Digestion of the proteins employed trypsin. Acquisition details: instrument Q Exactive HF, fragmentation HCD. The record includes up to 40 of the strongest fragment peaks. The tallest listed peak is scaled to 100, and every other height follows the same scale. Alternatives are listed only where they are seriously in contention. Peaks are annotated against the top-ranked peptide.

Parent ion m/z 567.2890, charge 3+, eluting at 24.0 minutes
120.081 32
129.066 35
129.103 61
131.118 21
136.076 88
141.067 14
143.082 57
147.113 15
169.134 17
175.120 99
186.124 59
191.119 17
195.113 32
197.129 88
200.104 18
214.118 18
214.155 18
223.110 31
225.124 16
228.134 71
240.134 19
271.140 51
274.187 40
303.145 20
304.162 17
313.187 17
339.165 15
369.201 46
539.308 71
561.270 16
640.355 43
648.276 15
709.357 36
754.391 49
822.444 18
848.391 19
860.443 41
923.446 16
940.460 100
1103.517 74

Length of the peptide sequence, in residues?
16 residues in total.

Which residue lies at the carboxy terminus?
Arginine, i.e. R.

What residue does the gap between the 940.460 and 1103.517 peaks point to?
A residue mass of 163.063, that of tyrosine (Y), matches the observed gap of 163.057.

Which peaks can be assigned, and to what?
y1 +R 175.120; y3 +GH 369.201; y5 +GL 539.308; y6 +T 640.355; y7 +N 754.391; y9 +GE 940.460; y10 +Y 1103.517; b2 +AA 143.082; b3 +Q 271.140; y9-NH3 923.446; internal NV-CO 186.124; internal AQ 200.104; internal NV 214.118; internal LN 228.134; internal AQL 313.187; Y immonium 136.076

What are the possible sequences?
  AAQLNVYGENTGLGHR: 0.99

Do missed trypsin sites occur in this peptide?
No missed cleavages.

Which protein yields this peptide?
Uncharacterized protein (SMACR_09109, A0A8S8ZIB2), residues 170 to 185.